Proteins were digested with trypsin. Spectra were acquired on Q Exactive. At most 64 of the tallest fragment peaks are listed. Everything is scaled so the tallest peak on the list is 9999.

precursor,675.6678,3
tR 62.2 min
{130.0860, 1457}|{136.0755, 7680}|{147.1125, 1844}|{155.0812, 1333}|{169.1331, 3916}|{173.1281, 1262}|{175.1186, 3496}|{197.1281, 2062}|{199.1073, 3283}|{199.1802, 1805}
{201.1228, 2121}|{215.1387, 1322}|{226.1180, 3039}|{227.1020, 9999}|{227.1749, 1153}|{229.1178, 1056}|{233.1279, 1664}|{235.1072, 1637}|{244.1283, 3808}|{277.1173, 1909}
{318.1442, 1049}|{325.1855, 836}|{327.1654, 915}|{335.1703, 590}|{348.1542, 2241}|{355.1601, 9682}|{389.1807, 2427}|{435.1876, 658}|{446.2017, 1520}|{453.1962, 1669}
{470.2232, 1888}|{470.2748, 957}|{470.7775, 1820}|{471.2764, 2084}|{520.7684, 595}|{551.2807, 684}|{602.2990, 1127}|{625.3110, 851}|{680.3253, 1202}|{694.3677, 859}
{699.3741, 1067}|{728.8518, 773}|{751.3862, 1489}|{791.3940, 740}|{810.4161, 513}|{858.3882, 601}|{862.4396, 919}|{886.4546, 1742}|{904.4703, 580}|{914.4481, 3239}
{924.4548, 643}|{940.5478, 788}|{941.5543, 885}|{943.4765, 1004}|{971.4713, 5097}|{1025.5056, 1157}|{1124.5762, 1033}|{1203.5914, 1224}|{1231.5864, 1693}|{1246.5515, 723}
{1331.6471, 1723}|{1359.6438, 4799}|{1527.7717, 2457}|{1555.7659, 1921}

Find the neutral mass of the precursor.
2023.982 Da [(m/z − 1.00728) × 3].

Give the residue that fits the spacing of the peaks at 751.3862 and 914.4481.
A residue mass of 163.0633, that of tyrosine (Y), matches the observed gap of 163.0619.

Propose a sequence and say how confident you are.
IGRFGYGYGPYQPVPEQP, 99%

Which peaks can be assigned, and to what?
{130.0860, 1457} ?|{136.0755, 7680} immonium Y|{147.1125, 1844} ?|{155.0812, 1333} internal GP|{169.1331, 3916} internal PV-CO|{173.1281, 1262} ?|{175.1186, 3496} ?|{197.1281, 2062} internal PV|{199.1073, 3283} ?|{199.1802, 1805} ?
{201.1228, 2121} ?|{215.1387, 1322} ?|{226.1180, 3039} y2-H2O|{227.1020, 9999} y2-NH3|{227.1749, 1153} ?|{229.1178, 1056} ?|{233.1279, 1664} ?|{235.1072, 1637} ?|{244.1283, 3808} y2|{277.1173, 1909} ?
{318.1442, 1049} internal YGP|{325.1855, 836} internal QPV|{327.1654, 915} ?|{335.1703, 590} ?|{348.1542, 2241} ?|{355.1601, 9682} y3-H2O|{389.1807, 2427} internal PYQ|{435.1876, 658} ?|{446.2017, 1520} internal GPYQ|{453.1962, 1669} y4-NH3
{470.2232, 1888} y4|{470.2748, 957} ?|{470.7775, 1820} ?|{471.2764, 2084} ?|{520.7684, 595} ?|{551.2807, 684} y5-H2O|{602.2990, 1127} ?|{625.3110, 851} ?|{680.3253, 1202} b12(2+)|{694.3677, 859} b6
{699.3741, 1067} ?|{728.8518, 773} b13(2+)|{751.3862, 1489} b7|{791.3940, 740} ?|{810.4161, 513} ?|{858.3882, 601} ?|{862.4396, 919} ?|{886.4546, 1742} a8|{904.4703, 580} ?|{914.4481, 3239} b8
{924.4548, 643} ?|{940.5478, 788} ?|{941.5543, 885} ?|{943.4765, 1004} a9|{971.4713, 5097} b9|{1025.5056, 1157} ?|{1124.5762, 1033} ?|{1203.5914, 1224} a11|{1231.5864, 1693} b11|{1246.5515, 723} ?
{1331.6471, 1723} a12|{1359.6438, 4799} b12|{1527.7717, 2457} a14|{1555.7659, 1921} b14

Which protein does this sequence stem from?
Statherin (STATH, P02808), residues 30 to 47.

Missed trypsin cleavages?
missed=1; after R3.